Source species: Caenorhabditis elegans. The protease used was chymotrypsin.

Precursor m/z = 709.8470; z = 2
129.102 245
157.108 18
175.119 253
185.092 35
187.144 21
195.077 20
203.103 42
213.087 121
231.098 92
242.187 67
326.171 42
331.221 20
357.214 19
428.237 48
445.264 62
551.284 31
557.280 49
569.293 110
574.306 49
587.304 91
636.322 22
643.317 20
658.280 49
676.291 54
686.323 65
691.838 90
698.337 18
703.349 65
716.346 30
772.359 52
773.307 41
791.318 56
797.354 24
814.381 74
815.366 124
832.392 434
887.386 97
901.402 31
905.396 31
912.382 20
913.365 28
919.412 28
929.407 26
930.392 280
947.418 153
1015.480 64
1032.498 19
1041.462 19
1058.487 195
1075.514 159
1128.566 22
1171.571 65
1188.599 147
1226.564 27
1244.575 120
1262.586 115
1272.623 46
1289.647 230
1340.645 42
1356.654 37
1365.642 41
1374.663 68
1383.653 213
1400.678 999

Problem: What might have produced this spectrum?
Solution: ETLKDEEENRR
Conf.: very strong, 99%

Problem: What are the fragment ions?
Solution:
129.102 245 ?
157.108 18 y1-H2O
175.119 253 y1
185.092 35 ?
187.144 21 ?
195.077 20 ?
203.103 42 a2
213.087 121 b2-H2O
231.098 92 b2
242.187 67 LK internal
326.171 42 b3-H2O
331.221 20 y2
357.214 19 LKD internal
428.237 48 y3-NH3
445.264 62 y3
551.284 31 ?
557.280 49 y4-NH3
569.293 110 b5-H2O
574.306 49 y4
587.304 91 b5
636.322 22 y10-H2O^2
643.317 20 ?
658.280 49 ?
676.291 54 ?
686.323 65 y5-NH3
691.838 90 ?
698.337 18 b6-H2O
703.349 65 y5
716.346 30 b6
772.359 52 ?
773.307 41 ?
791.318 56 ?
797.354 24 ?
814.381 74 y6-H2O
815.366 124 y6-NH3
832.392 434 y6
887.386 97 ?
901.402 31 ?
905.396 31 ?
912.382 20 ?
913.365 28 ?
919.412 28 ?
929.407 26 y7-H2O
930.392 280 y7-NH3
947.418 153 y7
1015.480 64 ?
1032.498 19 ?
1041.462 19 ?
1058.487 195 y8-NH3
1075.514 159 y8
1128.566 22 ?
1171.571 65 y9-NH3
1188.599 147 y9
1226.564 27 b10-H2O
1244.575 120 b10
1262.586 115 ?
1272.623 46 y10-NH3
1289.647 230 y10
1340.645 42 ?
1356.654 37 ?
1365.642 41 ?
1374.663 68 ?
1383.653 213 ?
1400.678 999 ?

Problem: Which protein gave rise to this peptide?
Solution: Synaptonemal complex protein 4 (syp-4, Q9N5K3), residues 243 to 253.

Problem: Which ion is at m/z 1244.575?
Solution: At m/z 1244.575 the ion is b10, which denotes the first 10 residues (ETLKDEEENR), charge 1+.

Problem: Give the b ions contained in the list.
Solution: b2, b5, b6 and b10.

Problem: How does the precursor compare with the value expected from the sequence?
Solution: The m/z should be 709.8471 in theory, so the error is -0.2 ppm.